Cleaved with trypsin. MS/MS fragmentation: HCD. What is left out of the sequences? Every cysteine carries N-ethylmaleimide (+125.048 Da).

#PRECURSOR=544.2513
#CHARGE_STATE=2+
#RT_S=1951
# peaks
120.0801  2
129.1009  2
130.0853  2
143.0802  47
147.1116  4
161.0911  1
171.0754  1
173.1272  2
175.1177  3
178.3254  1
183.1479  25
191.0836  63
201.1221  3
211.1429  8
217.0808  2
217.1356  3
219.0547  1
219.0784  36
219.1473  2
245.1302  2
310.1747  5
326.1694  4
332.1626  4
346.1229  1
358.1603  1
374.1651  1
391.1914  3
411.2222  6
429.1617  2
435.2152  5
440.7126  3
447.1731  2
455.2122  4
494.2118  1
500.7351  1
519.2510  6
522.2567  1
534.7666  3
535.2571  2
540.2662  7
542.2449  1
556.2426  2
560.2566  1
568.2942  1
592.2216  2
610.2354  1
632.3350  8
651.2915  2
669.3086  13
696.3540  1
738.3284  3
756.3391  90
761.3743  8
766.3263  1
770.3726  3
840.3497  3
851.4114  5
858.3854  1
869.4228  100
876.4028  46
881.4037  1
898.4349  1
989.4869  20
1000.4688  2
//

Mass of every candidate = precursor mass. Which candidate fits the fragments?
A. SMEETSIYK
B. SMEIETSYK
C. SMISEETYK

C

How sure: 99%
Peak identities: {"869.42": "y(7)", "756.34": "y(6)", "191.08": "a(2)", "219.08": "b(2)", "669.31": "y(5)", "540.27": "y(4)", "411.22": "y(3)", "310.17": "y(2)", "435.22": "y(7)^2+", "851.41": "y(7)-H2O", "332.16": "b(3)", "147.11": "y(1)", "217.14": "internal MI-CO", "738.33": "y(6)-H2O", "201.12": "internal IS", "130.09": "y(1)-NH3", "447.17": "internal SEET", "1000.47": "y(8)", "651.29": "y(5)-H2O", "129.10": "y(1)-H2O", "173.13": "internal IS-CO", "245.13": "internal MI", "217.08": "internal SE", "346.12": "internal SEE", "522.26": "y(4)-H2O", "500.74": "y(8)^2+"}